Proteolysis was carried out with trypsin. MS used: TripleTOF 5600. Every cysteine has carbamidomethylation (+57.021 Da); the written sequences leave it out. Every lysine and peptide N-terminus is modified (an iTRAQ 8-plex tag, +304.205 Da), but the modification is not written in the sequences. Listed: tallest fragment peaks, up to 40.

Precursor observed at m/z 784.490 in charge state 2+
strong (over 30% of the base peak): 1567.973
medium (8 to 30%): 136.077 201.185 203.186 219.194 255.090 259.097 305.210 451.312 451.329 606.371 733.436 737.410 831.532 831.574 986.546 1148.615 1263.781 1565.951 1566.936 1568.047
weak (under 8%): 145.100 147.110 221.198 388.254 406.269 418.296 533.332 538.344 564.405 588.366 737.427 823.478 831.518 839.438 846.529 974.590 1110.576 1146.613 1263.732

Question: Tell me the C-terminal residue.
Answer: It is lysine (K).

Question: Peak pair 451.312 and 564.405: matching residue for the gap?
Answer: The observed gap, 113.093, agrees with the residue mass of leucine or isoleucine (L/I), 113.084.

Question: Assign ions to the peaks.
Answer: 451.312: y1, 564.405: y2, 831.574: y5, 538.344: y7++, 606.371: b3, 737.410: b4, 588.366: b3-H2O, 986.546: b7-H2O, 305.210: cleaved tag

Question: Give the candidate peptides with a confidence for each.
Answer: TSLMPGILK
Match confidence: high, 98%

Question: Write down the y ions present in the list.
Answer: y1, y2, y5 and y7.

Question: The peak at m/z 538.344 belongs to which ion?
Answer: The signal at m/z 538.344 corresponds to y7++, namely the last 7 residues (LMPGILK), charge 2+.